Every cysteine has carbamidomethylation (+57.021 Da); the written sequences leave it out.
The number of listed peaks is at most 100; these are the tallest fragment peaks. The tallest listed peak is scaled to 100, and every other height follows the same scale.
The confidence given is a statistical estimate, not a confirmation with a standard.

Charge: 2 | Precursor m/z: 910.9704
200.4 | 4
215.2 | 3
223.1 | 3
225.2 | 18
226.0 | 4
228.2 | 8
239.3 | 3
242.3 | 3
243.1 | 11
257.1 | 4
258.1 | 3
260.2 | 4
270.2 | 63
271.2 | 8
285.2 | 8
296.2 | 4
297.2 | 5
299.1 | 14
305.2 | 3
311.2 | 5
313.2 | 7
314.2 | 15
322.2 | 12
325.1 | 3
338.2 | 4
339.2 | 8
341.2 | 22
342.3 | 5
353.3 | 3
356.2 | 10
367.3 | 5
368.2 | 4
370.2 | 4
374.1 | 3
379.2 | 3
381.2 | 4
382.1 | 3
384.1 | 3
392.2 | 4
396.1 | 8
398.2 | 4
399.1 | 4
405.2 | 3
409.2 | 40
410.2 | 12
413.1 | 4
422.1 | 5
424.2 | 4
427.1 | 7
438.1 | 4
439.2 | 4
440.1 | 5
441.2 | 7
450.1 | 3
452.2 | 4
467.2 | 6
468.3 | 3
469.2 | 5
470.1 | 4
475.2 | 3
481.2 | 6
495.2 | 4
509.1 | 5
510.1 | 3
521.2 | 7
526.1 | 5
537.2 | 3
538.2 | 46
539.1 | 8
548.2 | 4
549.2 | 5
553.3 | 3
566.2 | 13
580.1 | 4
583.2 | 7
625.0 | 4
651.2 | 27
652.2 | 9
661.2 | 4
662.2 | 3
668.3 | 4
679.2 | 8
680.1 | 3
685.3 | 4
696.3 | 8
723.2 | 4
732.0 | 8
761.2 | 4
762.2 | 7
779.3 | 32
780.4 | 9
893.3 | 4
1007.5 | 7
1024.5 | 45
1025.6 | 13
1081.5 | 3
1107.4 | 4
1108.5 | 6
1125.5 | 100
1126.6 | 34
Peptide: GIVAQNLTNMQIESFR (0.99)
Mods: none
Molecular formula: C78H129N23O25S
Monoisotopic mass: 1819.9251 Da
Mass error: +0.6 ppm
Explained intensity: 60%
Backbone bonds with an ion: 11 of 15
Source protein: Succinate dehydrogenase flavoprotein subunit (sdhA, P08065)
Position in protein: 173-188
Organism: Bacillus subtilis
Fragment ions: a3 (242.3), b3 (270.2), a4 (313.2), y2 (322.2), b4 (341.2), y3-NH3 (392.2), y3 (409.2), y3 isotope (410.2), a5 (441.2), b5-NH3 (452.2), b5 (469.2), y4-NH3 (521.2), y4 (538.2), y4 isotope (539.1), b6-NH3 (566.2), b6 (583.2), y5 (651.2), y5 isotope (652.2), b7 (696.3), y12-H2O++ (732.0), y6 (779.3), y8-NH3 (1007.5), y8 (1024.5), y8 isotope (1025.6), y9-NH3 (1108.5), y9 (1125.5), y9 isotope (1126.6)

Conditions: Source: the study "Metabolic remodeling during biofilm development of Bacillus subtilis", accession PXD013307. The biological source of the sample is Bacillus subtilis subsp. subtilis NCIB 3610 = ATCC 6051 = DSM 10. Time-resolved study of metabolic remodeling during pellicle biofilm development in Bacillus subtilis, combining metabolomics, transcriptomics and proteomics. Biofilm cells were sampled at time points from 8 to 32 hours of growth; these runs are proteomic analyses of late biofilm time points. Sample conditions: strain: NCIB 3610; material: pellicle biofilm cells; time: 28 h. Cleavage enzyme: trypsin. Fragmentation mode: HCD. MS2 resolution: low (0.5 m/z tolerance).